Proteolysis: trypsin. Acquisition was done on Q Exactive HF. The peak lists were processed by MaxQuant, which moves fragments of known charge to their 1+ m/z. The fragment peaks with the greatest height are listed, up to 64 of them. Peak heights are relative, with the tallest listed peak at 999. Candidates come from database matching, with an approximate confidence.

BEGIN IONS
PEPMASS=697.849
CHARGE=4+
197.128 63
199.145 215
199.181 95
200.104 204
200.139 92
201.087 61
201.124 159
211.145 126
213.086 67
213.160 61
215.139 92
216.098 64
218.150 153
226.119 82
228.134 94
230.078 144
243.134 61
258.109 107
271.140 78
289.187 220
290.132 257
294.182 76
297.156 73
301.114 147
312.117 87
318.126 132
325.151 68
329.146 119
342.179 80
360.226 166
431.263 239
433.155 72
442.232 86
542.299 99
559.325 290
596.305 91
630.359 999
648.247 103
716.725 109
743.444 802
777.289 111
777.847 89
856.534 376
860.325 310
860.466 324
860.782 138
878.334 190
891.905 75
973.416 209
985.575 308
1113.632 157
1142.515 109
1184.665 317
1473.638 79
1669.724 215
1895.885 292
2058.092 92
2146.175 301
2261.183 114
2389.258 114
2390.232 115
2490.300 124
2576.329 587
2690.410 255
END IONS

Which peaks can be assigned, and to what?
y7 = 630.359; y8 = 743.444; y9 = 856.534; y12 = 1184.665; b8-H2O = 860.325; y10 = 985.575; y6 = 559.325; a2 = 290.132; y5 = 431.263; y3 = 289.187; b9-H2O = 973.416; internal-AQ = 200.104; b8 = 878.334; y4 = 360.226; y2-NH3 = 201.124; y11 = 1113.632; y2 = 218.150; internal-ADN = 301.114; internal-DN = 230.078; b2 = 318.126; internal-AQE = 329.146; b7 = 777.289; internal-QE = 258.109; b6 = 648.247; y6-NH3 = 542.299; internal-NL = 228.134; internal-TL = 215.139; y2-H2O = 200.139; internal-IAQE = 442.232; internal-AQAA = 342.179; b14-H2O = 1473.638; internal-AQA = 271.140; b3 = 433.155; internal-GSA = 216.098; internal-TL-H2O = 197.128; internal-AE = 201.087; internal-EL = 243.134

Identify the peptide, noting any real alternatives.
MWDGSAETLADNLSIAQELLAQAAAAK [confident]

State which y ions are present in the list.
y2, y3, y4, y5, y6, y7, y8, y9, y10, y11 and y12.

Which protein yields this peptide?
Fructose-bisphosphate aldolase (fba2, A0ABY3Z4Z8), residues 129 to 155.

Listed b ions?
b2, b3, b6, b7 and b8.